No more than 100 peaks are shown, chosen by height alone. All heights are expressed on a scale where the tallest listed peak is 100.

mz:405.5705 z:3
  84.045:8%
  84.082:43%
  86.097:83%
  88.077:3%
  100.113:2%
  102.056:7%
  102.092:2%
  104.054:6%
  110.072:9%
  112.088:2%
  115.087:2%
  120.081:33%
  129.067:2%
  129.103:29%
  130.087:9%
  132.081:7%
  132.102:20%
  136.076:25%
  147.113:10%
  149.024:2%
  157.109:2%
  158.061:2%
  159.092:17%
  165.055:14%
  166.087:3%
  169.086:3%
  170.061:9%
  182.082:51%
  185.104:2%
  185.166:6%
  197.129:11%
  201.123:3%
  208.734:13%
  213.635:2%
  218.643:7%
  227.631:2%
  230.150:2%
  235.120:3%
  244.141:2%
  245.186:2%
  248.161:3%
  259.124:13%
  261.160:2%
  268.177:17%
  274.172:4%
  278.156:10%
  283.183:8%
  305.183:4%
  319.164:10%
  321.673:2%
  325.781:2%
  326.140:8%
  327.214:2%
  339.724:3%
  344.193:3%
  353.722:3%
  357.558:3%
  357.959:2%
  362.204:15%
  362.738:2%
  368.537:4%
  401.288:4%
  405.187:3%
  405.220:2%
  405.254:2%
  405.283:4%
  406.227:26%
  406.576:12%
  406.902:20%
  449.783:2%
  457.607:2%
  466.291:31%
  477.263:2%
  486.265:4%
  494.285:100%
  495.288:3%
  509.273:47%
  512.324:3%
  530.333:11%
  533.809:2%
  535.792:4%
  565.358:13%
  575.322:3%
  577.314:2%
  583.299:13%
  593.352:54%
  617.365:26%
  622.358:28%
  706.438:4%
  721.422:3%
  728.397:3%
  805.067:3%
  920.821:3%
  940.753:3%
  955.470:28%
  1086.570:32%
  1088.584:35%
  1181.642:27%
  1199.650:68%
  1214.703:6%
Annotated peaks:
* 147.113 = y1
* 248.161 = y2
* 305.183 = y3
* 362.204 = y4
* 509.273 = y5
* 622.358 = y6
* 721.422 = y7
* 244.141 = b2
* 494.285 = b4
* 593.352 = b5
* 706.438 = b6
* 353.722 = b6(2+)
* 129.103 = y1-H2O
* 130.087 = y1-NH3
* 230.150 = y2-H2O
* 344.193 = y4-H2O
* 477.263 = b4-NH3
* 466.291 = a4
* 565.358 = a5
* 1214.703 = prec
* 84.082 = imm(K-NH3)
* 86.097 = imm(L/I)
* 110.072 = imm(H)
* 112.088 = imm(R-NH3)
* 120.081 = imm(F)
* 495.288 = b4 13C
Candidates:
1) SRLHVIFGGTK, very high
Modified residues: none
Formula: C55H91N17O14
Calculated mass: 1213.6931 Da
Matched intensity: 44%
Bonds covered: 8 of 10
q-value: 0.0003
Organism: Homo sapiens
Neutral mass: 1213.690 Da

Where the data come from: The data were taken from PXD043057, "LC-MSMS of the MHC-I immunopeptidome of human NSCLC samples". Biological source: Homo sapiens. Conditions of this sample: material: lung tumor tissue; clinical group: non-small cell lung carcinoma; extract: MHC class I immunoprecipitation (W6/32), eluted peptides. Keep in mind that nobody digested this sample with a protease before measuring it. Note that the instrument was orbitrap.